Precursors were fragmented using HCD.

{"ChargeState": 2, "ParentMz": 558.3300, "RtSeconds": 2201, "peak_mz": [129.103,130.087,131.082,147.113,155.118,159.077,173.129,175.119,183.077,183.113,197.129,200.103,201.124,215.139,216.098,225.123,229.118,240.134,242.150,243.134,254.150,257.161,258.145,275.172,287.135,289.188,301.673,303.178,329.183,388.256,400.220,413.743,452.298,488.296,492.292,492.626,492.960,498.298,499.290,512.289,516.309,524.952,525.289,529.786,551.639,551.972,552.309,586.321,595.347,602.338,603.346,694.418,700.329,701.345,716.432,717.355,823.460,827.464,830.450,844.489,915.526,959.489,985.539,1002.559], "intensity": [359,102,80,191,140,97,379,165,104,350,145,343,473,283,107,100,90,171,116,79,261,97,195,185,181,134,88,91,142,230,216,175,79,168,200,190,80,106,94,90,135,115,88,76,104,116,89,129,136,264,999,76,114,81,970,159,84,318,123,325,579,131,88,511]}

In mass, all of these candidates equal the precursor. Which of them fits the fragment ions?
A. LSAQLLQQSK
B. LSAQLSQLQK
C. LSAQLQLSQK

Answer: B (LSAQLSQLQK).

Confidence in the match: highly likely, 90%
Peak identities:
ion	m/z
y_1-H2O+	129.103
y_1-NH3+	130.087
internal-SA-CO	131.082
y_1+	147.113
internal-SA	159.077
a_2+	173.129
b_2-H2O+	183.113
internal-AQ	200.103
b_2+	201.124
internal-SQ	216.098
internal-QL	242.150
b_3-H2O+	254.150
y_2-H2O+	257.161
y_2-NH3+	258.145
y_2+	275.172
internal-SAQ	287.135
internal-QLS	329.183
y_3+	388.256
b_4+	400.220
y_7-H2O++	413.743
y_4-NH3+	499.290
y_4+	516.309
y_5-NH3+	586.321
y_5+	603.346
y_6+	716.432
b_8-H2O+	823.460
y_7-NH3+	827.464
y_7+	844.489
y_8+	915.526
y_9-NH3+	985.539
y_9+	1002.559